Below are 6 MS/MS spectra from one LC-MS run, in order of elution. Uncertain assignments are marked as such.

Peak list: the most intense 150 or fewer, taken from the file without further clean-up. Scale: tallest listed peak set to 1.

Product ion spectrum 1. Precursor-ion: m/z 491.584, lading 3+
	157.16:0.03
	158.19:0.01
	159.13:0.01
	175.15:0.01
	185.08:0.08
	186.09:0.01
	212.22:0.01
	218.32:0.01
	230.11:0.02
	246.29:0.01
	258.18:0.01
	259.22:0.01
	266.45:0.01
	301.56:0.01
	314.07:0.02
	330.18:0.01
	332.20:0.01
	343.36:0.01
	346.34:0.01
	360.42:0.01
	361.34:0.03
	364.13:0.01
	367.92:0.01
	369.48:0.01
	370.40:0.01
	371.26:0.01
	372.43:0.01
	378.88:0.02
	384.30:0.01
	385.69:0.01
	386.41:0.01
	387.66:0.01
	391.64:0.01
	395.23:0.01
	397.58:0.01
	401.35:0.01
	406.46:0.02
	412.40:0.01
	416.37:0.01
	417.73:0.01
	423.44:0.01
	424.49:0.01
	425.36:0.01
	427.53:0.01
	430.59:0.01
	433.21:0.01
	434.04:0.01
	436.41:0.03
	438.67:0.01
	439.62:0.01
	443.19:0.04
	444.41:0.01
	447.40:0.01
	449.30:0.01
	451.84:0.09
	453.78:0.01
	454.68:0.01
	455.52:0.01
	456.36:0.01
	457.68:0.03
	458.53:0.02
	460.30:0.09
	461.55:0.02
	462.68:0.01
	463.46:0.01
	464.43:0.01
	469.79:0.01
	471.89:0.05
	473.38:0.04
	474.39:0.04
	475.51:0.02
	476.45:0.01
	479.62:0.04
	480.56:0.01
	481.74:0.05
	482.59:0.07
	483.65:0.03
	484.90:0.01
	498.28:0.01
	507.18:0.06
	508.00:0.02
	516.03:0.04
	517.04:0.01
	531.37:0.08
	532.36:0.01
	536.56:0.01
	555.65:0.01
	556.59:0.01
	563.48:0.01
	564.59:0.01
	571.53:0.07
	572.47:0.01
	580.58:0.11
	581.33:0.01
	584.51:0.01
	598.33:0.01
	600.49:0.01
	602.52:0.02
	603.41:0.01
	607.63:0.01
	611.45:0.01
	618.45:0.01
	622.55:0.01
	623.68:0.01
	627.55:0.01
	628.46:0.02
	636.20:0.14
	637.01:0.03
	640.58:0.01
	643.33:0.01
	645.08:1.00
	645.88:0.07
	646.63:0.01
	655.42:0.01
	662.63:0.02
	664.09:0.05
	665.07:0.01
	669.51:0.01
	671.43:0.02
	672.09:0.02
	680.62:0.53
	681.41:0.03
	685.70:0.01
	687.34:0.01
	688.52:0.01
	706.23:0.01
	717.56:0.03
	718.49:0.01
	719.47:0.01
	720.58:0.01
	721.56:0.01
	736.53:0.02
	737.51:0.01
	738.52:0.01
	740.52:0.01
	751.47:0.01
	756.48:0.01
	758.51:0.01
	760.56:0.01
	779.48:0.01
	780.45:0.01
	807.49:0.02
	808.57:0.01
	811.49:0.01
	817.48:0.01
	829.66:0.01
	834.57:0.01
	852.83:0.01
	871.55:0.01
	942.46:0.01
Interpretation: DLTEGDTPIAEALK
Probability: 0.60
Assignments: 443.19 -> y4-NH3+; 460.30 -> y4+; 471.89 -> b9++; 479.62 -> y9++; 531.37 -> y5+; 532.36 -> y5+ isotope; 664.09 -> b13++

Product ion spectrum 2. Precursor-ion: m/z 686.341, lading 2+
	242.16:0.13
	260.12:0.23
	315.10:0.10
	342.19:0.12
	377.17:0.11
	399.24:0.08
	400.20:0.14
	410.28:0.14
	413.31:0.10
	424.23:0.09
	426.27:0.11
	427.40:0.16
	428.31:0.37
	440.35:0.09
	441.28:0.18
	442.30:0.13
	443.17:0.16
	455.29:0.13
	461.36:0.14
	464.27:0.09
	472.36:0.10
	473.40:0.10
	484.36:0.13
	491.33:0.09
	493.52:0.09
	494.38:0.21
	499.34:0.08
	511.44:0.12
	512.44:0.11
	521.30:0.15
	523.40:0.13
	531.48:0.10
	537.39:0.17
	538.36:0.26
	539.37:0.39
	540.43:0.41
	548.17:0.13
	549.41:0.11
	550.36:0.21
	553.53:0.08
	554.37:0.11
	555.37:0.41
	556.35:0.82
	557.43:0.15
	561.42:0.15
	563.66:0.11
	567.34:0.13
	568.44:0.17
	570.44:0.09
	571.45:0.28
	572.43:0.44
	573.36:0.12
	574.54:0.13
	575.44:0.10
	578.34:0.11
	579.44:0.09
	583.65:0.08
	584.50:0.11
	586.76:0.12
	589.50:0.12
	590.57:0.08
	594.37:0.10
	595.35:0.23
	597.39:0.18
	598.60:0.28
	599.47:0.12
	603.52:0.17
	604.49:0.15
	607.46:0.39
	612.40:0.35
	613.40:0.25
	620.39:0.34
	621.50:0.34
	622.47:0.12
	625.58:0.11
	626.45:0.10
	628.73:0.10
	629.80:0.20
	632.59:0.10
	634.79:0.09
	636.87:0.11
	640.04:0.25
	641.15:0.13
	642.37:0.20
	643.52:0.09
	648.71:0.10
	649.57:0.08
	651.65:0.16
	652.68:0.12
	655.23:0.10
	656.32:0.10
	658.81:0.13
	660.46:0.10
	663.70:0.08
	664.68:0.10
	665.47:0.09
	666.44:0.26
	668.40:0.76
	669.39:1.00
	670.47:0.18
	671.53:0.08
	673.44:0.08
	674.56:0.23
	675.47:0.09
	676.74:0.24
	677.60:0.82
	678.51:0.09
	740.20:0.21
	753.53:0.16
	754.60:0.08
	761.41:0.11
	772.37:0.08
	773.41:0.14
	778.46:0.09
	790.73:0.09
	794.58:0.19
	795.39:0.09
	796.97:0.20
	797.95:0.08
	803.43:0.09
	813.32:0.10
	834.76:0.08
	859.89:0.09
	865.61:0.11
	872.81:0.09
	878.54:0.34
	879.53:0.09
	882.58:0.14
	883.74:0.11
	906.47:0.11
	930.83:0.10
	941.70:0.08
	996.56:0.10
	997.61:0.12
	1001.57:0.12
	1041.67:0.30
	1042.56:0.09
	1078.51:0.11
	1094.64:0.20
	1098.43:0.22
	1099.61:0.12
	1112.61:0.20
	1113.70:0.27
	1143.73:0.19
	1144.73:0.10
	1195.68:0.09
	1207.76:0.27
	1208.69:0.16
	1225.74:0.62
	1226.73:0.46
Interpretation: EVYDAKTAYAIQ
Probability: 0.99
Intensity explained: 20%
Protein: ADP-ribose pyrophosphatase (nudF, P54570)
Assignments: 260.12 -> y2+; 494.38 -> y4+; 550.36 -> a5+; 572.43 -> y10++; 578.34 -> b5+; 666.44 -> y6+; 677.60 -> precursor-H2O++; 794.58 -> y7+; 795.39 -> y7+ isotope; 865.61 -> y8+; 878.54 -> b8+; 879.53 -> b8+ isotope; 1041.67 -> b9+; 1042.56 -> b9+ isotope; 1094.64 -> b10-H2O+; 1112.61 -> b10+; 1143.73 -> y10+; 1144.73 -> y10+ isotope; 1225.74 -> b11+; 1226.73 -> b11+ isotope

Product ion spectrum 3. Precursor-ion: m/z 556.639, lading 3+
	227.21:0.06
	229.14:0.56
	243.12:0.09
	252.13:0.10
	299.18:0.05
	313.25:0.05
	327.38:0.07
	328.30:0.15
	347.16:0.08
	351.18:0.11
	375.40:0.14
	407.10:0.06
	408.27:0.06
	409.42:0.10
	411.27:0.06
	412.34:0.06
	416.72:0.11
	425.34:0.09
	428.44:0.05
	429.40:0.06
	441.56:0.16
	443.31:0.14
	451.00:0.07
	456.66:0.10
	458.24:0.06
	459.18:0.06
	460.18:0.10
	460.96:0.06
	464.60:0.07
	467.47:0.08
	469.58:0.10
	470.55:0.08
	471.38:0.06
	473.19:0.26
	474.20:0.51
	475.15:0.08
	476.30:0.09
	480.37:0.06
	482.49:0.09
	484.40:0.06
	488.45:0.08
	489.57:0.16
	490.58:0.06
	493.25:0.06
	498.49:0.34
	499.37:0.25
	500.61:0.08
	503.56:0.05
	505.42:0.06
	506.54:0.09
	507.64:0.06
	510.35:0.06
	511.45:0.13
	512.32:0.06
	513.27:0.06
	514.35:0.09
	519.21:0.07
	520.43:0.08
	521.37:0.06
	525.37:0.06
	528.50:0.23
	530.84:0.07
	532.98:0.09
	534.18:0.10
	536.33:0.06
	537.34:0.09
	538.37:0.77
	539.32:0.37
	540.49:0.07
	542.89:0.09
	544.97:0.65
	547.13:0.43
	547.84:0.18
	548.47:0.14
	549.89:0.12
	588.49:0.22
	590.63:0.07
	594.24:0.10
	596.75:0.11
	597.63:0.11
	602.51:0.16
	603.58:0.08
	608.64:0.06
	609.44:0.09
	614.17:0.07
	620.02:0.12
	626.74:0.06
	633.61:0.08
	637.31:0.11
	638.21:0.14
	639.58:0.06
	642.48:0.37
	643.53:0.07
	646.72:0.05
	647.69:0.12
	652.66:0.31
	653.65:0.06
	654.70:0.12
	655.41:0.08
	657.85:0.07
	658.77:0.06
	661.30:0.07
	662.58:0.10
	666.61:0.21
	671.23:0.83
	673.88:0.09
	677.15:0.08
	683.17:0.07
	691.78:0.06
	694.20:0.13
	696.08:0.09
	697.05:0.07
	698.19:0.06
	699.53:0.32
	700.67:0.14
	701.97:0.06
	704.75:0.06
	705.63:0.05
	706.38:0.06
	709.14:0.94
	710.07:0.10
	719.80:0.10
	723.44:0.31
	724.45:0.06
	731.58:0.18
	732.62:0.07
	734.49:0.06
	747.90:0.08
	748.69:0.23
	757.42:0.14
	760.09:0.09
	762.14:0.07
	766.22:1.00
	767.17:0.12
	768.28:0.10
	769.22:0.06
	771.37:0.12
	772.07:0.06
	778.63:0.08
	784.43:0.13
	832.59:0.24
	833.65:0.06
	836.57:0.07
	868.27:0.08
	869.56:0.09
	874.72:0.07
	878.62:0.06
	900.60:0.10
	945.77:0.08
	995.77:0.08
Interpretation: HNLSAAQ(deam)LTEKVLSR
Probability: 0.95
Intensity explained: 22%
Protein: Phosphoenolpyruvate carboxykinase (ATP) (pckA, P54418)
Assignments: 252.13 -> b2+; 375.40 -> y3+; 474.20 -> y4+; 475.15 -> y4+ isotope; 602.51 -> y5+; 603.58 -> y5+ isotope; 647.69 -> b12++; 652.66 -> y12++; 709.14 -> y13++; 723.44 -> b7+; 724.45 -> b7+ isotope; 731.58 -> y6+; 732.62 -> y6+ isotope; 766.22 -> y14++; 832.59 -> y7+; 833.65 -> y7+ isotope; 836.57 -> b8+

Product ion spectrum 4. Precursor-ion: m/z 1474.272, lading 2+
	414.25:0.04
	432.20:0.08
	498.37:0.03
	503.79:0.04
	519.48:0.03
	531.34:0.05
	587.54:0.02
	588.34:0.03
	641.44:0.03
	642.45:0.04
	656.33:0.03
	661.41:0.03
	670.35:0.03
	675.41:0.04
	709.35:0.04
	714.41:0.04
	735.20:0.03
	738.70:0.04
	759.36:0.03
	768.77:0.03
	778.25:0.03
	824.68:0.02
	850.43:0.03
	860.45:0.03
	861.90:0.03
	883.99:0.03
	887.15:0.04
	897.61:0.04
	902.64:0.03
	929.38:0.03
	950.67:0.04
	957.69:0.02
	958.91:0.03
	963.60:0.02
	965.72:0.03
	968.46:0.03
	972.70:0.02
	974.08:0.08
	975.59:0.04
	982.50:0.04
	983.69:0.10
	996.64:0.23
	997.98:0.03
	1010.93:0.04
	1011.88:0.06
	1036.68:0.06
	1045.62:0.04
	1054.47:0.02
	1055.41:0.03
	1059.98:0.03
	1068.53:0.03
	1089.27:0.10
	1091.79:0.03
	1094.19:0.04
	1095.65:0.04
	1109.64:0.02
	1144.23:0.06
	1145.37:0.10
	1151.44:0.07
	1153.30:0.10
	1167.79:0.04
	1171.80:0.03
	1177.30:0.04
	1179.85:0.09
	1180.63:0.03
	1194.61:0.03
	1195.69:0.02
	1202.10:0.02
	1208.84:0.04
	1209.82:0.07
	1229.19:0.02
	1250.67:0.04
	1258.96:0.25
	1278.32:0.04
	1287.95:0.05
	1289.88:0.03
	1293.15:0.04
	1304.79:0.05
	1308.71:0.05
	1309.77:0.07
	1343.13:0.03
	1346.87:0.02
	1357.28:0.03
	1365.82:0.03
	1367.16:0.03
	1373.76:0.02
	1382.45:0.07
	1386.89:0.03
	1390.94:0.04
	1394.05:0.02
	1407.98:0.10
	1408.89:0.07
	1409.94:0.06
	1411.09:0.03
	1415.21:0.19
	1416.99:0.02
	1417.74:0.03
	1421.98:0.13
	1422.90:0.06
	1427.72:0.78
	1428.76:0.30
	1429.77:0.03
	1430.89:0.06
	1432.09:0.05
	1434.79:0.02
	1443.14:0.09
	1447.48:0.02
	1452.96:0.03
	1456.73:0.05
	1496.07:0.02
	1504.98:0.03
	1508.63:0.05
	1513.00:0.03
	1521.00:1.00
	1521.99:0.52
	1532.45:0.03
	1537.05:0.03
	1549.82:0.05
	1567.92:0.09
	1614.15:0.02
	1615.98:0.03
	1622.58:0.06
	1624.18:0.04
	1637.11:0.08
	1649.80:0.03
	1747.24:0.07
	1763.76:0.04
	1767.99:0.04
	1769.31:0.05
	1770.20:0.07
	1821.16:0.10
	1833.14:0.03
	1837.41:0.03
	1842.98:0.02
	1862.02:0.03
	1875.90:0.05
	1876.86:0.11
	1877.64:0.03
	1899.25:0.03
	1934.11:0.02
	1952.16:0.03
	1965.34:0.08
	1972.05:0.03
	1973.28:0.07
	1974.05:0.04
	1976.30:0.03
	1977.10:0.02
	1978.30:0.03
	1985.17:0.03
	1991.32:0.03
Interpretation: LVLNVGYSHPVEIVPEEGIEIEVPSQT
Probability: 0.99
Intensity explained: 41%
Protein: Large ribosomal subunit protein uL6 (rplF, P46898)
Assignments: 432.20 -> y4+; 531.34 -> y5+; 642.45 -> y6-H2O+; 902.64 -> y8+; 965.72 -> b9-H2O+; 983.69 -> b9+; 1179.85 -> b11+; 1258.96 -> b23++; 1308.71 -> b12+; 1415.21 -> b26++; 1421.98 -> b13+; 1422.90 -> b13+ isotope; 1427.72 -> y13+; 1428.76 -> y13+ isotope; 1521.00 -> b14+; 1521.99 -> b14+ isotope; 1747.24 -> b16+

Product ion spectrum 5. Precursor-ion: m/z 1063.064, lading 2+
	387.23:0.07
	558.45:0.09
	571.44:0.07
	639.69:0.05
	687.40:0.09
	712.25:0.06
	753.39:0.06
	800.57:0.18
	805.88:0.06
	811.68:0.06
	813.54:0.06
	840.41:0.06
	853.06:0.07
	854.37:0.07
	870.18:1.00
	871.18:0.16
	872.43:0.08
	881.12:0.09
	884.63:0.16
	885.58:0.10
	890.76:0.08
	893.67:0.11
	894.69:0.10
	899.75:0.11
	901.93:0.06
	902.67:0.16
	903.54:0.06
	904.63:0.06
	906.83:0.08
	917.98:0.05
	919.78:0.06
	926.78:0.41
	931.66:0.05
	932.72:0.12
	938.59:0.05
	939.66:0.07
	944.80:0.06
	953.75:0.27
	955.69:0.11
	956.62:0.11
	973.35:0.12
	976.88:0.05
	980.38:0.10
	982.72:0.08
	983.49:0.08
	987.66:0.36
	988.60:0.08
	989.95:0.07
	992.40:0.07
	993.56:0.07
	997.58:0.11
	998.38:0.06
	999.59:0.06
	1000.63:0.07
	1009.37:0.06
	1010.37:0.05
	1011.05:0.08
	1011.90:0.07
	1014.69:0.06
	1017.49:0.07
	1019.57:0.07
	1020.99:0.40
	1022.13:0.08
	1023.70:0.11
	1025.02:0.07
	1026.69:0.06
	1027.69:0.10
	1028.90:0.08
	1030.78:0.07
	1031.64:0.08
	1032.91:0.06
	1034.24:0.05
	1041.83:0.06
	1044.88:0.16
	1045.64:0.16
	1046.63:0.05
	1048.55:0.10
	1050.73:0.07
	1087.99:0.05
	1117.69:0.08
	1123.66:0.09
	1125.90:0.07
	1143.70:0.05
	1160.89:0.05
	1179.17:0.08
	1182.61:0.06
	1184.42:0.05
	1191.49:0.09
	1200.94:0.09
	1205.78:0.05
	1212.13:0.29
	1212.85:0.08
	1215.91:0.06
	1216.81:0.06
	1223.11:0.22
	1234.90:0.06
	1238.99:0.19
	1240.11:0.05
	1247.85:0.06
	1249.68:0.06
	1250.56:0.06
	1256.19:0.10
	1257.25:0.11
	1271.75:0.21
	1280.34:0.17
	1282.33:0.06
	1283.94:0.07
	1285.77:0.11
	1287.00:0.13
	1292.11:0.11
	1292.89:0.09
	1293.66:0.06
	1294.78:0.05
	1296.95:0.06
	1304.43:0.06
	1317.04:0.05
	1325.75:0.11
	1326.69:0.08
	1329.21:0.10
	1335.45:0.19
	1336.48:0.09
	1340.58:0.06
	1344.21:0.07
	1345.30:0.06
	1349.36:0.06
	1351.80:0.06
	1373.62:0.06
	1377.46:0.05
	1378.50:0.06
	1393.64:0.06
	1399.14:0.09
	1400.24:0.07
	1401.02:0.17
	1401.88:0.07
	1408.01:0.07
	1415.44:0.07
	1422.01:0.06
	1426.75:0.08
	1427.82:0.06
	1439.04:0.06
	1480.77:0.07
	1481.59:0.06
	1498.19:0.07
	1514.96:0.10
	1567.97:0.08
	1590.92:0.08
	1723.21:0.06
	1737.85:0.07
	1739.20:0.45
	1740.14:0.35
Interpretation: LC(cam)IPQIDEEQVLEGLKQL
Probability: 0.98
Intensity explained: 23%
Protein: Branched-chain-amino-acid aminotransferase 2 (ilvK, P39576)
Assignments: 558.45 -> y5+; 687.40 -> y6+; 800.57 -> y7+; 870.18 -> y15++; 899.75 -> y8+; 926.78 -> y16++; 1027.69 -> y9+; 1285.77 -> y11+; 1325.75 -> b11+; 1326.69 -> b11+ isotope; 1401.02 -> y12+; 1401.88 -> y12+ isotope; 1439.04 -> b12+; 1567.97 -> b13+; 1739.20 -> y15+; 1740.14 -> y15+ isotope

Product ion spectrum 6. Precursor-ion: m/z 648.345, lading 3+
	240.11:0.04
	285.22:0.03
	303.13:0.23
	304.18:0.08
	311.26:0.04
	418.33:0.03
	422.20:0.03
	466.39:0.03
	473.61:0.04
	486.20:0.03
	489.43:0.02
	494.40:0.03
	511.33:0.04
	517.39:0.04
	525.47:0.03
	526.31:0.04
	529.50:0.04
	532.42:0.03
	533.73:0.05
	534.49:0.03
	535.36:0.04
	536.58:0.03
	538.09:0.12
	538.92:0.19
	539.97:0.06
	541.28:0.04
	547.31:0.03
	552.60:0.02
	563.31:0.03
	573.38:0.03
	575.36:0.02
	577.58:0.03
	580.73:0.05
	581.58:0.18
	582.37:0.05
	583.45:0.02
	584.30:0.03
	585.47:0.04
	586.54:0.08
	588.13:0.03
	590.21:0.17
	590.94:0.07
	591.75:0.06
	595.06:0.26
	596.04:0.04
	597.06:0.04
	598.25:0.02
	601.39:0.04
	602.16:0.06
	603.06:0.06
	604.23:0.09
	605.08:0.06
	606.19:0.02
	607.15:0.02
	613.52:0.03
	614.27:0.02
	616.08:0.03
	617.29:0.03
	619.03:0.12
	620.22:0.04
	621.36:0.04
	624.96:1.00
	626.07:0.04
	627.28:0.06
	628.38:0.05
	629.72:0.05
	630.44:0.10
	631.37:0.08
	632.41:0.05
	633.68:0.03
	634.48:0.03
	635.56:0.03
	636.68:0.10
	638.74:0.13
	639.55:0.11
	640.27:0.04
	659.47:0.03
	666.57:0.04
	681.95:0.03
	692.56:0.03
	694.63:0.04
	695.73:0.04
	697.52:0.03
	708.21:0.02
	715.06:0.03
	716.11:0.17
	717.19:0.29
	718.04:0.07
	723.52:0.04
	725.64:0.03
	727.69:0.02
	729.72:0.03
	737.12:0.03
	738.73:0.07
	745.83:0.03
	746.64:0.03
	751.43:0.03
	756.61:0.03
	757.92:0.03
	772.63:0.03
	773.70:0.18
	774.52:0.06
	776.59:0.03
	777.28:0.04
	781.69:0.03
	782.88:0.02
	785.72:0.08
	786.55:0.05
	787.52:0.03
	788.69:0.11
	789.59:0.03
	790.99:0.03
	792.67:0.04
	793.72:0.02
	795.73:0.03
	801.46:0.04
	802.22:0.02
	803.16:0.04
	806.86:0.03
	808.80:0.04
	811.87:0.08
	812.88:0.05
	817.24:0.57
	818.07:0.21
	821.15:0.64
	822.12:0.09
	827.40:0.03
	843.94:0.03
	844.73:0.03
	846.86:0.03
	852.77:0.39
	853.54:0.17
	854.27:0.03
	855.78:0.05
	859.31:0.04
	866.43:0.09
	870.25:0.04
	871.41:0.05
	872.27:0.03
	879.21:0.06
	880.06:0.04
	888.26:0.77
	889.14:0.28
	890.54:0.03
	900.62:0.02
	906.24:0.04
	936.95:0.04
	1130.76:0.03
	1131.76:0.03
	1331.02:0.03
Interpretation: APAASLTEMVEAILKDQR
Probability: 0.99
Intensity explained: 37%
Protein: Malate dehydrogenase (mdh, P49814)
Assignments: 240.11 -> b3+; 303.13 -> y2+; 311.26 -> b4+; 511.33 -> b6+; 586.54 -> b12++; 624.96 -> y17+++; 659.47 -> y5+; 717.19 -> y12++; 773.70 -> y13++; 817.24 -> y14++; 821.15 -> b16++; 852.77 -> y15++; 888.26 -> y16++

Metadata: Species of origin: Bacillus subtilis subsp. subtilis str. 168. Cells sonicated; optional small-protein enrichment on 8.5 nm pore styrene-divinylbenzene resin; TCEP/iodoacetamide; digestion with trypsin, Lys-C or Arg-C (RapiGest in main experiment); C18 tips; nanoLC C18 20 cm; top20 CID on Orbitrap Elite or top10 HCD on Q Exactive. Conditions of this sample: strain: 168 trp+; material: cells (intracellular proteins); extract: Arg-C digest; method: LTQ Orbitrap Elite, CID. The proteins underwent trypsin digestion. MS2 fragmentation method: CID. Fragments were measured at unit resolution, so match them within 0.5 m/z.